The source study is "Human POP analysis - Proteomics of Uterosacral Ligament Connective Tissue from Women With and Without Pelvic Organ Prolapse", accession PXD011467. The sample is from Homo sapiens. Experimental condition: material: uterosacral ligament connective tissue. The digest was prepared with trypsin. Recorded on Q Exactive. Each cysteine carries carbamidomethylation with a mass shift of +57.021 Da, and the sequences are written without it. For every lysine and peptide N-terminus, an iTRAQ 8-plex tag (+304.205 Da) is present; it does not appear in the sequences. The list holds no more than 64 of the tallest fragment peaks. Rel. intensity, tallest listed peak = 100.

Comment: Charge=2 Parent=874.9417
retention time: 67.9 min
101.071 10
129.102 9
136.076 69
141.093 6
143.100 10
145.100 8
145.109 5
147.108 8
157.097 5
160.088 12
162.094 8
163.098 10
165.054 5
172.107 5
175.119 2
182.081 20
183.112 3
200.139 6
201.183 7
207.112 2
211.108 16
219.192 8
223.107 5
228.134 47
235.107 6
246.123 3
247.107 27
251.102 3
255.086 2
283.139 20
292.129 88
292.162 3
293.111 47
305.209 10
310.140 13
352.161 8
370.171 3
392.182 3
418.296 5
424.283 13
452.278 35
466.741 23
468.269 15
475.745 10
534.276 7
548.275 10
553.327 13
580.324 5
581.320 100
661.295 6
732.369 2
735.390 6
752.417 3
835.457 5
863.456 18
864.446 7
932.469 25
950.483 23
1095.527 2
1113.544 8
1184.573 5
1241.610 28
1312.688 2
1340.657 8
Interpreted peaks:
- y1+, 182.081
- y2+, 310.140
- b1+, 452.278
- b2+, 581.320
- b4+, 735.390
- b5+, 863.456
- b6+, 950.483
- b7+, 1113.544
- b8+, 1184.573
- b9+, 1241.610
- b10+, 1340.657
- y2-H2O+, 292.129
- y2-NH3+, 293.111
- y3-NH3+, 392.182
- y5-NH3+, 548.275
- b6-H2O+, 932.469
- b7-H2O+, 1095.527
- a1+, 424.283
- a2+, 553.327
- a5+, 835.457
- internal GV-CO, 129.102
- internal GV, 157.097
- internal VQ-CO, 200.139
- internal YA-CO, 207.112
- internal SY-CO, 223.107
- internal VQ, 228.134
- internal YA, 235.107
- internal SY, 251.102
- internal PGQ, 283.139
- internal PGQS, 370.171
- immonium Q, 101.071
- immonium Y, 136.076
- tag ion, 305.209
Suggested sequence: FEPGQSYAGVVQY
Match probability: 99%
Mods: only the fixed ones
Molecular formula: C74[13C]7H117N18[15N]O24
Mass error: -2.0 ppm
Cleavages seen: 11 of 12
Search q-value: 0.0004
From protein: Collagen alpha-1(VI) chain (COL6A1, P12109)
Residues: 653-665
Taxon: Homo sapiens
Cleavage: one end was not made by the enzyme
Stretches of unproven order: P3-G4